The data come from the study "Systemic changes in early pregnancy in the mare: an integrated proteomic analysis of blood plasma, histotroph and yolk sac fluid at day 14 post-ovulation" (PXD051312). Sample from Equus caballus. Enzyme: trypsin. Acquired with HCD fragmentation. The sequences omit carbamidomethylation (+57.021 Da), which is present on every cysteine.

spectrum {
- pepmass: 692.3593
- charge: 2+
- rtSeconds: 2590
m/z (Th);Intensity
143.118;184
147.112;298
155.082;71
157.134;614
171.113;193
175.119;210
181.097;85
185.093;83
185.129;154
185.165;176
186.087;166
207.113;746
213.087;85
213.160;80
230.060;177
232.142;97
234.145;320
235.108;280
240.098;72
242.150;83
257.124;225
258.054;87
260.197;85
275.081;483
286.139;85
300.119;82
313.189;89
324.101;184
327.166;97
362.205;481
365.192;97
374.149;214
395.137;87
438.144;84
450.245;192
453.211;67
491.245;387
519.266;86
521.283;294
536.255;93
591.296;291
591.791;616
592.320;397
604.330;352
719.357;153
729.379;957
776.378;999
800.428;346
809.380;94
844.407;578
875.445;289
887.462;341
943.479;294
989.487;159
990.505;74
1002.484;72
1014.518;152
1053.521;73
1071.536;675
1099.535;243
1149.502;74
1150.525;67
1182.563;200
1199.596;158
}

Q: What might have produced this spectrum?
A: AIQGAVDHAAAFGR - 0.99

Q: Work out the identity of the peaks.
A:
175.12  y1
232.14  y2
450.25  y4
521.28  y5
592.32  y6
729.38  y7
365.19  y7++
844.41  y8
943.48  y9
1014.52  y10
1071.54  y11
1199.60  y12
185.13  b2
313.19  b3
1053.52  y11-H2O
1182.56  y12-NH3
591.30  y12-H2O++
591.79  y12-NH3++
157.13  a2
143.12  internal AV-CO
171.11  internal AV
186.09  internal QG
242.15  internal IQ
257.12  internal QGA
286.14  internal AVD

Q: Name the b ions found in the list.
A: b2 and b3.